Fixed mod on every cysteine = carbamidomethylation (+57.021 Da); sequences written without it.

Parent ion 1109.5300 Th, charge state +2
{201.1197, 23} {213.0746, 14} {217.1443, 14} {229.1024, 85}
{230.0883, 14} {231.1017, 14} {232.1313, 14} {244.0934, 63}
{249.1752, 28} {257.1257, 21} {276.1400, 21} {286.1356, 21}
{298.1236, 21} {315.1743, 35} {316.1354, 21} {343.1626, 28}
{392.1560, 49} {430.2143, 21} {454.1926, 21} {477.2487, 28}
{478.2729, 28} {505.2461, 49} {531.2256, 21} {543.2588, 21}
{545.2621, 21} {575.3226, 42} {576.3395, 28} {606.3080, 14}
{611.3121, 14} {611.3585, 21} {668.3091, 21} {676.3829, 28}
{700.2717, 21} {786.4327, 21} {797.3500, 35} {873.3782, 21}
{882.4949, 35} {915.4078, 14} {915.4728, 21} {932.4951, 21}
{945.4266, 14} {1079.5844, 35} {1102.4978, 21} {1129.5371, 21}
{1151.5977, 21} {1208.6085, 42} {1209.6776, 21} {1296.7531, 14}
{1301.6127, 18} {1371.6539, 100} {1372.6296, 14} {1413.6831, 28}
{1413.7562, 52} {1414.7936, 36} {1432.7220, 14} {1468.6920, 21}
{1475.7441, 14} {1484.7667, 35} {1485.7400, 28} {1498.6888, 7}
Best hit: DAGVPMYLYEFQQTPSMLK
Probability correct: 99%
Chemical formula: C101H152N22O30S2
Calculated monoisotopic mass: 2217.0486 Da
Precursor error: -1.4 ppm
Intensity explained: 35%
Bond coverage: 10 of 18
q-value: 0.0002
Observed mass: 2217.045 Da
Residues whose order the peaks leave open: D1-G3, P5-Y7, S16-K19
Peak labels: 244.0934 is b3, 298.1236 is internal PSM-H2O, 316.1354 is internal PSM, 343.1626 is b4, 478.2729 is y4, 505.2461 is internal FQQT, 575.3226 is y5, 676.3829 is y6, 786.4327 is y7-H2O, 915.4728 is y8-NH3, 932.4951 is y8, 1079.5844 is y9, 1208.6085 is y10, 1371.6539 is y11, 1484.7667 is y12

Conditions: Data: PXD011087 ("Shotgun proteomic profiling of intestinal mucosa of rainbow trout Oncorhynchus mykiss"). Taxonomy: Oncorhynchus mykiss. Sample details: material: posterior intestinal mucosa; treatment: mock exposure (sterile tryptic soya broth); time: 3 days post exposure; extract: FASP tryptic digest. Proteolysis was carried out with trypsin. Measurements were performed with TripleTOF 5600 as the instrument.